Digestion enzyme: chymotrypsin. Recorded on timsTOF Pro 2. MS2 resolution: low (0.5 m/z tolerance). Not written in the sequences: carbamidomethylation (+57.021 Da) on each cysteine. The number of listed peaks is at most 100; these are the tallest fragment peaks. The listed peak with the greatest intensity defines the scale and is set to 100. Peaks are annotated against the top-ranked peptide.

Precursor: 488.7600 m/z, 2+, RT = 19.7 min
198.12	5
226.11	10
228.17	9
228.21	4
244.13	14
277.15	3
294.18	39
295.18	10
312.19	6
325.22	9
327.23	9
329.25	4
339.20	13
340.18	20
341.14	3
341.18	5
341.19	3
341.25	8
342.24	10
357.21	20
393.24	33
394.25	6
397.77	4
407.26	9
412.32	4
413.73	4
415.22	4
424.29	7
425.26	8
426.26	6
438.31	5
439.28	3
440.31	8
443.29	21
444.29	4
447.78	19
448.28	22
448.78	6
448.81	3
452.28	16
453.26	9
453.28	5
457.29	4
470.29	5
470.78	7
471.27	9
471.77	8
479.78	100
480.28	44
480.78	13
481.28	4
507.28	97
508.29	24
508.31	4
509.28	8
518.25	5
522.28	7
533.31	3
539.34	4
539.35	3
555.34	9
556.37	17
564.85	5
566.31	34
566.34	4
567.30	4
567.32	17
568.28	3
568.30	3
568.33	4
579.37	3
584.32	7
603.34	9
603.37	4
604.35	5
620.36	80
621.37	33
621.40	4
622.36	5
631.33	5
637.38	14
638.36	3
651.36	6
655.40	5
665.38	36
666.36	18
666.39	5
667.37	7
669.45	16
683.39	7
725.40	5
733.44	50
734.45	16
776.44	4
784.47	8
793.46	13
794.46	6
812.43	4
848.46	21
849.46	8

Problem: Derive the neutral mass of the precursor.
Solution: The expression (m/z − 1.00728) × 2 evaluates to 975.505 Da.

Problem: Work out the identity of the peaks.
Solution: 226.11 b2-H2O, 244.13 b2, 277.15 y2-NH3, 294.18 y2, 329.25 a3, 339.20 b3-H2O, 340.18 b3-NH3, 357.21 b3, 393.24 y3, 394.25 y3 M+1, 452.28 b4-H2O, 470.29 b4, 479.78 precursor-H2O^2, 507.28 y4, 508.29 y4 M+1, 556.37 a5, 566.31 b5-H2O, 584.32 b5, 603.34 y5-NH3, 620.36 y5, 621.37 y5 M+1, 665.38 b6-H2O, 683.39 b6, 733.44 y6, 734.45 y6 M+1, 793.46 b7-H2O, 848.46 y7, 849.46 y7 M+1

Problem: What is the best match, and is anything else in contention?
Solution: QDLLNVKM[Oxidation] - near certain

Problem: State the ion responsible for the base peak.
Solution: Ion: precursor-H2O^2. m/z: 479.78. Corresponds to the whole peptide after loss of water.